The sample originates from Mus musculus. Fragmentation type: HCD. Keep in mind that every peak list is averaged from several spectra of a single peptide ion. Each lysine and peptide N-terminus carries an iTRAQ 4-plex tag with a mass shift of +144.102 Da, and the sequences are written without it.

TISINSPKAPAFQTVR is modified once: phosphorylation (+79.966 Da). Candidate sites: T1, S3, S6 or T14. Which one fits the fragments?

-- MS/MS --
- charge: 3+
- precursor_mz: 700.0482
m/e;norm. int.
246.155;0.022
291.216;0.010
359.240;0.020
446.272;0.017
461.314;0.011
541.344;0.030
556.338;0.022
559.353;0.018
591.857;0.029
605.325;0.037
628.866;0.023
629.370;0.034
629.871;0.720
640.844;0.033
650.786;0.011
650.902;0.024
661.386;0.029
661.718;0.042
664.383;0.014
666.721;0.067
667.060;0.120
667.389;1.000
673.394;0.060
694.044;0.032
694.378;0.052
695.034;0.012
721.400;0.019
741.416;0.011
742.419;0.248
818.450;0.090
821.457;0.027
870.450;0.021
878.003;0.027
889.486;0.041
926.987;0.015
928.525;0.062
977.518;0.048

The evidence from b3 at 446.272 and b4 at 559.353 fits S6 and not S3. The ion evidence from b1 at 246.155, b2 at 359.240 and y14(2+) at 870.450 matches a modified S6 and not a modification on T1. b8(2+) at 605.325, y10(2+) at 629.871 and y8 at 889.486 will fit S6 but will not fit T14. So it is S6: TISINS[+79.9663]PKAPAFQTVR.

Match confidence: 99%
Annotated peaks: 246.155 b1; 359.240 b2; 446.272 b3; 541.344 b4-H2O; 556.338 b8-H3PO4(2+); 559.353 b4; 591.857 b9-H3PO4(2+); 605.325 b8(2+); 629.871 y10(2+); 640.844 b9(2+); 664.383 y11-H3PO4(2+); 667.389 parent-H3PO4(3+); 673.394 b5; 694.044 parent-H2O(3+); 694.378 parent-H2O(3+) isotope; 721.400 y6; 742.419 b6-H3PO4; 818.450 y7; 821.457 y14-H3PO4(2+); 870.450 y14(2+); 878.003 y15-H3PO4(2+); 889.486 y8; 926.987 y15(2+)